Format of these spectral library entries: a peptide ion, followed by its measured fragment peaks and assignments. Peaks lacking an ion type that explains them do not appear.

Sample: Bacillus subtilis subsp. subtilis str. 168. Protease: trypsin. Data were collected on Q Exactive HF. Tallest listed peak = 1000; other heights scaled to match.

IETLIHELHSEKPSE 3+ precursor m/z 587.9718
- 102.055/93 (imm(E))
- 110.072/368 (imm(H))
- 185.092/194 (int PS)
- 215.139/1000 (a2)
- 235.092/114 (y2)
- 243.134/767 (b2)
- 251.150/129 (int IH)
- 267.109/72 (int HE)
- 326.171/126 (b3-H2O)
- 332.145/671 (y3)
- 344.181/193 (b3)
- 380.193/85 (int IHE)
- 460.240/93 (y4)
- 482.236/79 (int HSEK)
- 507.263/160 (y13³⁺)
- 581.969/332 (parent-H2O³⁺)
- 596.784/339 (y10²⁺)
- 653.325/189 (y11²⁺)
- 676.314/120 (y6)
- 709.869/108 (y12²⁺)
- 751.386/98 (y13-H2O²⁺)
- 760.391/762 (y13²⁺)
- 813.376/74 (y7)
- 815.908/91 (y14-H2O²⁺)
- 824.913/311 (y14²⁺)
- 926.459/66 (y8)
- 1055.501/69 (y9)
- 1192.561/69 (y10)
Confidence: 0.99

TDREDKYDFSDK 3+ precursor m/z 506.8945
- 120.081/216 (imm(F))
- 129.102/1000 (y1-H2O)
- 130.086/449 (y1-NH3)
- 136.076/519 (imm(Y))
- 147.113/493 (y1)
- 235.107/79 (int FS)
- 262.140/118 (y2)
- 349.172/138 (y3)
- 401.178/61 (int DRE)
- 445.703/70 (b7-H2O²⁺)
- 451.716/113 (y7²⁺)
- 454.709/85 (b7²⁺)
- 496.240/144 (y4)
- 500.892/107 (parent-H2O³⁺)
- 501.226/170 (parent-H2O³⁺+i)
- 512.222/59 (b8²⁺)
- 611.267/101 (y5)
- 617.253/240 (b5)
- 745.348/60 (b6)
- 774.331/163 (y6)
Confidence: 0.99